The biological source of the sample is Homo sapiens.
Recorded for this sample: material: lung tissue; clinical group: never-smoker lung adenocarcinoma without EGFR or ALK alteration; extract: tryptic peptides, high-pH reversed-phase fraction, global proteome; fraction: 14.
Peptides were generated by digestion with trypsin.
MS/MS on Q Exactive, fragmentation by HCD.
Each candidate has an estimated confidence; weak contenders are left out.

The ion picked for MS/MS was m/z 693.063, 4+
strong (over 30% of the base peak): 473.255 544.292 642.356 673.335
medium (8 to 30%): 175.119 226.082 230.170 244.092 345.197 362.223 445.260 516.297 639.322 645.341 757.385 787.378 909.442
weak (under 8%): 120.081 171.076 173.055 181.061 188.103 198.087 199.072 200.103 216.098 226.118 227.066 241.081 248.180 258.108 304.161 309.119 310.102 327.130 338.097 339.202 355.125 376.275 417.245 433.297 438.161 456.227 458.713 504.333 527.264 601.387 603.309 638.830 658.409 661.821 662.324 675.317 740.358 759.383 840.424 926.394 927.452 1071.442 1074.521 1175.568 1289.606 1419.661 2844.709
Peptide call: (+229.16)-DQAENEDGAQENTFSM(+15.99)DPQLER
Probability: 90%
Not ruled out: n/a
Modified residues: a TMT 6/10/11-plex tag on the N-terminus and oxidation on M16; Formula: C109[13C]4H174N31[15N]O47S; Calculated monoisotopic mass: 2768.2034 Da; Intensity explained: 73%; From protein: Dynamin-2 (DNM2, P50570); Protein positions: 630-651; Measured neutral mass: 2768.223 Da; Order not fixed by the main ion series: E6-M16, P18-Q19
Peaks accounted for: y5 at 642.356, b3 at 544.292, b2 at 473.255, b4 at 673.335, b1 at 345.197, b5 at 787.378, a3 at 516.297, EN-H2O internal at 226.082, y1 at 175.119, EN internal at 244.092, intact tag at 230.170, a4 at 645.341, a2 at 445.260, y6 at 757.385, y9-CH4SO at 1074.521, immonium F at 120.081, b3-NH3 at 527.264, y3 at 417.245, y2 at 304.161, y7-CH4SO at 840.424, y8-CH4SO at 927.452, NT internal at 216.098, y6-NH3 at 740.358, PQ internal at 226.118, PQL internal at 339.202, b8-NH3 at 1071.442, DG internal at 173.055, y11-CH4SO at 1289.606, NT-H2O internal at 198.087, y10-CH4SO at 1175.568, NT-CO internal at 188.103, QE internal at 258.108, a5 at 759.383, QA internal at 200.103, b2-NH3 at 456.227